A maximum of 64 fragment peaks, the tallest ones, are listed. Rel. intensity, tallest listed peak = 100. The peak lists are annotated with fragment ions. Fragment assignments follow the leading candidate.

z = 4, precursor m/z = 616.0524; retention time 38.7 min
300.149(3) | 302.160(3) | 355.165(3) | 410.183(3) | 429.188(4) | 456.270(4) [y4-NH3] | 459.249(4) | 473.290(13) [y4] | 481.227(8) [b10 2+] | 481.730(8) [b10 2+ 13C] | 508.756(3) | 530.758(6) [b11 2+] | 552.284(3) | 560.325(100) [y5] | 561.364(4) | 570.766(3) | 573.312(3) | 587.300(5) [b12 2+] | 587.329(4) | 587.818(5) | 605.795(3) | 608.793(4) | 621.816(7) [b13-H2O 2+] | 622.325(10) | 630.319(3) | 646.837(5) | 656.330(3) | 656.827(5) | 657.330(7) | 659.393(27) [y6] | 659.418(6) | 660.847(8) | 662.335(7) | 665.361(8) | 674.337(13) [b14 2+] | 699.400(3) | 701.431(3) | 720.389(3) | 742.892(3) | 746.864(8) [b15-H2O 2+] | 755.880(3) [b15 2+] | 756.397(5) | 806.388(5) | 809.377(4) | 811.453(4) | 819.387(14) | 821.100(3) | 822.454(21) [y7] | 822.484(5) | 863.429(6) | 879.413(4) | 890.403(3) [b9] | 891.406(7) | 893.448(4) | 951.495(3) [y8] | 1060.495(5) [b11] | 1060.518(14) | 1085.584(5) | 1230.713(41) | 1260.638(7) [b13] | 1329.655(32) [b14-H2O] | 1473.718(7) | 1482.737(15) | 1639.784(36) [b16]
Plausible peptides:
- APMGTGTHHAVLSSYEYVSQGLR, probability 99%
Mods: none
Error: -2.1 ppm
Matched intensity: 54%
Neutral mass: 2460.180 Da
Cleavage: one end was not made by the enzyme
Order not fixed by the main ion series: A1-H9, Q20-R23

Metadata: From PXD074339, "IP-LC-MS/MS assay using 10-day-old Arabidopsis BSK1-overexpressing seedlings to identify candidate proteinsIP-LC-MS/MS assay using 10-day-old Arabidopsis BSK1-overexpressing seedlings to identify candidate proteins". Sample from Arabidopsis thaliana. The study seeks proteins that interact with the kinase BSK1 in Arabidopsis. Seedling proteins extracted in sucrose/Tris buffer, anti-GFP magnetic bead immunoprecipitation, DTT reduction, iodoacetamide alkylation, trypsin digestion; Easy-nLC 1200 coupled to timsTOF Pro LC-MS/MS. Experimental condition: material: seedlings; time: 10 days; extract: anti-GFP immunoprecipitation. The proteins were cleaved with trypsin. The instrument in this experiment was timsTOF Pro; ions were fragmented by CID.